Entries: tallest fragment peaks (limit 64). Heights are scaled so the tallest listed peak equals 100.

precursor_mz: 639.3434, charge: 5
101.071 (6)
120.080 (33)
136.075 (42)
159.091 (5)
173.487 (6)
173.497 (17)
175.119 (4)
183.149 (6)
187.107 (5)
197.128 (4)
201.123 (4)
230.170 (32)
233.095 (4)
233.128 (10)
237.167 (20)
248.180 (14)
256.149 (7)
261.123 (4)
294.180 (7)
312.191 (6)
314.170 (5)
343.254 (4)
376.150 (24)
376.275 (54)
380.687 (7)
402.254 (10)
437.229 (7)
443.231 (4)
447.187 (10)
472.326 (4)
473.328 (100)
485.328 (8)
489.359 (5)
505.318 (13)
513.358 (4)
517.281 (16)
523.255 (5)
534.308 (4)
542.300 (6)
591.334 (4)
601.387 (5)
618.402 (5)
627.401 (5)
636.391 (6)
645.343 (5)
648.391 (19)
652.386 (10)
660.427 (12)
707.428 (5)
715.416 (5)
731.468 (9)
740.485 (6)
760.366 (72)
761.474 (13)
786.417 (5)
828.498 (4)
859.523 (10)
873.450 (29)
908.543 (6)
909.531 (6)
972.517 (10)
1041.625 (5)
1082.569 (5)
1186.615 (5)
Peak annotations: 376.28 (y1 +K(tmt)) | 473.33 (y2 +P) | 237.17 (y2^2) | 636.39 (y3 +Y) | 707.43 (y4 +A) | 1082.57 (y7 +PYD) | 402.25 (b2 +(tmt)-TA) | 517.28 (b3 +D) | 645.34 (b4 +Q) | 760.37 (b5 +D) | 873.45 (b6 +L) | 972.52 (b7 +V) | 1186.62 (b9 +VD) | 197.13 (int VP) | 233.10 (int TM) | 233.13 (int PY-28) | 261.12 (int PY) | 294.18 (int PLT-18) | 312.19 (int PLT) | 314.17 (int VVD) | 376.15 (int PYD) | 443.23 (int PLTM) | 447.19 (int PYDA) | 542.30 (int PLTMV) | 101.07 (immonium Q) | 136.08 (immonium Y) | 230.17 (intact tag)
Peptide call: (tmt)-TADQDLVVDVGQPLTMVVPYDAYPK(tmt) (0.99)
Formula: C139[13C]8H232N30[15N]2O44S
Monoisotopic mass: 3191.6830 Da
Precursor mass error: -0.7 ppm
Precursor neutral mass: 3191.681 Da
Order taken from the database: T1-A2, V8-D9, V10-V18, P19-D21

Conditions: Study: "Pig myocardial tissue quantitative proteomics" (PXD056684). The sample comes from Sus scrofa domesticus. Sample conditions: strain: Large White; material: myocardial tissue. The protease here was trypsin. Spectra were acquired by HCD fragmentation; the instrument was Orbitrap Fusion.